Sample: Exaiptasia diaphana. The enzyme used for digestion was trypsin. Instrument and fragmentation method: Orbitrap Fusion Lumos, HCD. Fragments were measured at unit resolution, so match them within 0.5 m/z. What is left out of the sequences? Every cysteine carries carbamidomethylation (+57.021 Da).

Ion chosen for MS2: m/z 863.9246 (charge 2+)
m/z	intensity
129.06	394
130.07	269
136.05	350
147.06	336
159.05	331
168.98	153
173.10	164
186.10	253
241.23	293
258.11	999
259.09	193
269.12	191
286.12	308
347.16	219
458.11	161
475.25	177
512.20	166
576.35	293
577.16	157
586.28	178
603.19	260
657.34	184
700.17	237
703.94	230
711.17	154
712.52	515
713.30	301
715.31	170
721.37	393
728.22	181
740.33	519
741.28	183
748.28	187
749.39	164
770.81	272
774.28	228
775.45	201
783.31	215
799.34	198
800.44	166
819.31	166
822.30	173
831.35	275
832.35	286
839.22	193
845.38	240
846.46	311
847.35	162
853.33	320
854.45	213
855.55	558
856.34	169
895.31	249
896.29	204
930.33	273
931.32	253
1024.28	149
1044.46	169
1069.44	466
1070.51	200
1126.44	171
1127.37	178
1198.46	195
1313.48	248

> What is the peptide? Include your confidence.
WVQDESELHQQSLK (prob. 99%)

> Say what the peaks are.
mz,ion
129.06,y1-H2O
147.06,y1
258.11,a2
286.12,b2
347.16,y3
475.25,y4
512.20,b4-NH3
586.28,y5-NH3
603.19,y5
657.34,y11 2+
721.37,y12 2+
728.22,b6-NH3
740.33,y6
741.28,y6 M+1
770.81,y13 2+
853.33,y7
854.45,y7 M+1
1069.44,y9
1070.51,y9 M+1
1198.46,y10
1313.48,y11